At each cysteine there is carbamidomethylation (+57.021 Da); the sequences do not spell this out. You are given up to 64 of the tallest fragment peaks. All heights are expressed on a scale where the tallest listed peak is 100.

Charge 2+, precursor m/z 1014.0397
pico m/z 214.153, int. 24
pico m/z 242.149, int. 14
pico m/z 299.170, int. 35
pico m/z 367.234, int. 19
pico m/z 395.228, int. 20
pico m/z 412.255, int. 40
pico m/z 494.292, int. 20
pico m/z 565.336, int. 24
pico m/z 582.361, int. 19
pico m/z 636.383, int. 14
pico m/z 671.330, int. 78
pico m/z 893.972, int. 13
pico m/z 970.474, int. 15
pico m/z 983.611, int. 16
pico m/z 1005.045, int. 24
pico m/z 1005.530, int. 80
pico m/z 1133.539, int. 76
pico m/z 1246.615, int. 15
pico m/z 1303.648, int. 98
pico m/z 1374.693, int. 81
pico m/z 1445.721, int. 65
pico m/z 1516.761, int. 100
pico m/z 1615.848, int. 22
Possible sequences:
1) QIGLVAAAGIYALDHMVER (99%)
Elemental formula: C90H147N25O26S | Monoisotopic mass: 2026.0670 Da | Precursor error: -1.1 ppm | Bond coverage: 11 of 18 | Protein: Aromatic amino acid beta-eliminating lyase/threonine aldolase domain-containing protein (NEZAVI_LOCUS5168, A0A9P0EC93) | Protein positions: 276-294 | Neutral mass: 2026.065 Da | Order not fixed by the main ion series: Q1-I2, A12-D14, H15-R19
Fragment ions:
m/z 1516.761: y14
m/z 1303.648: y11
m/z 1374.693: y12
m/z 1005.530: parent-17(2+)
m/z 671.330: y5
m/z 1133.539: y9
m/z 1445.721: y13
m/z 412.255: b4
m/z 299.170: b3
m/z 214.153: a2
m/z 1005.045: parent-18(2+)
m/z 565.336: b6-17
m/z 1615.848: y15
m/z 395.228: b4-17
m/z 494.292: b5-17
m/z 582.361: b6
m/z 970.474: y8
m/z 1246.615: y10
m/z 242.149: b2

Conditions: Sample organism: Nezara viridula. Sample conditions: material: salivary glands; sex and stage: mature female; extract: soluble protein extract, trypsin digest. Cleaved with trypsin. Tandem mass spectra were obtained on Q Exactive Plus.